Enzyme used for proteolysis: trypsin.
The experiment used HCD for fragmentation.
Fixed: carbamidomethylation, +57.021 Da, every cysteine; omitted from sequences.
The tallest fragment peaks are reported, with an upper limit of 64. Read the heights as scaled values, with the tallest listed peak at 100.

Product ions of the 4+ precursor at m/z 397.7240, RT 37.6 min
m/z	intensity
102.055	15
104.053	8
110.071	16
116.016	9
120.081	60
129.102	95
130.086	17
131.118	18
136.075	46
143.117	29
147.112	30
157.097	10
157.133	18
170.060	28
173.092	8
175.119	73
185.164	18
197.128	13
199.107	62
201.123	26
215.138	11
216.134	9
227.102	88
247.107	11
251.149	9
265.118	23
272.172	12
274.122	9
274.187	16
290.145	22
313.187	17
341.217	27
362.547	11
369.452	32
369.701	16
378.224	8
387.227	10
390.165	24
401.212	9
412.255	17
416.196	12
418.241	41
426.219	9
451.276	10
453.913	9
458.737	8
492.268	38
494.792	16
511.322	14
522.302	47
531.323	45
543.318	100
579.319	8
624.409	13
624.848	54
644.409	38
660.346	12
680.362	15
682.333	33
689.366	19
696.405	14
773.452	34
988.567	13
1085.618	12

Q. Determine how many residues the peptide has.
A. 13 amino acid residues.

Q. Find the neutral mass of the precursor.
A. 1586.867 Da, from (m/z − 1.00728) × 4.

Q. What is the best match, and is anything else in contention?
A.
  LPEYPSKEILKDR - 99%

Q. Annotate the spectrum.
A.
immonium E: 102.055
immonium Y: 136.075
y1: 175.119
y2: 290.145
int PSK: 313.187
y9³⁺: 362.547
y12⁴⁺: 369.452
y12⁴⁺+i: 369.701
y6-H2O²⁺: 378.224
y6²⁺: 387.227
int PEY: 390.165
y3-NH3: 401.212
y3: 418.241
y7²⁺: 451.276
y12³⁺: 492.268
y8²⁺: 494.792
y4: 531.323
y9²⁺: 543.318
y10²⁺: 624.848
y5: 644.409
y11-H2O²⁺: 680.362
y11²⁺: 689.366
y6: 773.452
y8: 988.567
y9: 1085.618